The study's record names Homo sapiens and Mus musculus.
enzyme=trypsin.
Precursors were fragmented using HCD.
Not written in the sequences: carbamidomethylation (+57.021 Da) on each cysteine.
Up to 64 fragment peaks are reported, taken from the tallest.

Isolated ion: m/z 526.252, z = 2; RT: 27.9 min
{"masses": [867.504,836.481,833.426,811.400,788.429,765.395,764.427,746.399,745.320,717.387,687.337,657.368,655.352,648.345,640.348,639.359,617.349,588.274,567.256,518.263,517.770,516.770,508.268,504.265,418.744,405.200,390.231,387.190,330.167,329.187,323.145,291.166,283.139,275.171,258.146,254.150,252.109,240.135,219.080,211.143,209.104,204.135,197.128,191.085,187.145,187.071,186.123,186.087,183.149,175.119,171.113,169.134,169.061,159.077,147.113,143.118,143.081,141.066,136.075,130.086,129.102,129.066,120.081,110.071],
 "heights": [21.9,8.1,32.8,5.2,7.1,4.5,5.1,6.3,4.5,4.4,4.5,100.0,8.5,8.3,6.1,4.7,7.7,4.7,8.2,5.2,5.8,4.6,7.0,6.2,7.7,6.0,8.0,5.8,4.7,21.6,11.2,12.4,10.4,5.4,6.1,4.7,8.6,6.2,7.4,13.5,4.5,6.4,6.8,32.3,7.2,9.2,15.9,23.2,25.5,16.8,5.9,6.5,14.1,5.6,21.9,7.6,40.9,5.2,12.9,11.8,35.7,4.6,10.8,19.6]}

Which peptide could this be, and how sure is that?
SMSELVEEK
Posterior probability: 99%
Not ruled out: none in contention

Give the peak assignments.
y1-H2O 129.102, y1-NH3 130.086, y1 147.113, a2 191.085, b2 219.080, y2-H2O 258.146, y3-H2O 387.190, y3 405.200, y4 504.265, y5 617.349, y6 746.399, y7 833.426

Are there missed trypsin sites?
The peptide contains none.

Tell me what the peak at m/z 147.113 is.
The signal at m/z 147.113 corresponds to y1, namely the last residue (K), charge 1+.

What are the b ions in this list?
b2.